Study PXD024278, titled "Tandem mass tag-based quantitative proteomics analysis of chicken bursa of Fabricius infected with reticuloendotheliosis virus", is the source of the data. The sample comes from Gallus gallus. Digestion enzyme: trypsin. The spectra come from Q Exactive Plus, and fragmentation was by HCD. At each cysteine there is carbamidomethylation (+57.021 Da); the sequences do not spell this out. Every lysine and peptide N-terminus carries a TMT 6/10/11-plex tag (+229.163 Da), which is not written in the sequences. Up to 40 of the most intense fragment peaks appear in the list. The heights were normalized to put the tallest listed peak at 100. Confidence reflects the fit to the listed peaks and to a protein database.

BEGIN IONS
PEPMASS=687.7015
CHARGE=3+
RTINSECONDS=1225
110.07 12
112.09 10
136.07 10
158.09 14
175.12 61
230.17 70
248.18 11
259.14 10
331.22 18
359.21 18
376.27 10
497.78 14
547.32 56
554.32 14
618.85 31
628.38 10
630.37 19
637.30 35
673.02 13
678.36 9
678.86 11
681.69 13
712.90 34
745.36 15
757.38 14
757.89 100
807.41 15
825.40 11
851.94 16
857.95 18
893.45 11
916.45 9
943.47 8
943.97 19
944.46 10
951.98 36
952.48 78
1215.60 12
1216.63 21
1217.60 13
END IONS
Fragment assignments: 757.89 (b8^2+), 230.17 (whole tag), 175.12 (y1), 547.32 (y5), 637.30 (b3), 712.90 (y10^2+), 618.85 (b6^2+), 331.22 (a1), 359.21 (b1), 857.95 (b10^2+), 851.94 (y12^2+), 497.78 (b4^2+), 158.09 (y1-NH3), 554.32 (b5^2+), 681.69 (p-H2O^3+), 825.40 (y7), 136.07 (imm. Y), 259.14 (y2-NH3), 112.09 (imm. R-NH3)
Proposed sequence: EYDKLEYDVTATR, confident, 99%
PTMs: only the fixed ones
Chemical formula: C86[13C]8H147N19[15N]2O30
Mass error: -0.2 ppm
Matched intensity: 61%
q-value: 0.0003
Species: Gallus gallus
Residues whose order the peaks leave open: Y2-D3, Y7-D8, V9-T10, A11-T12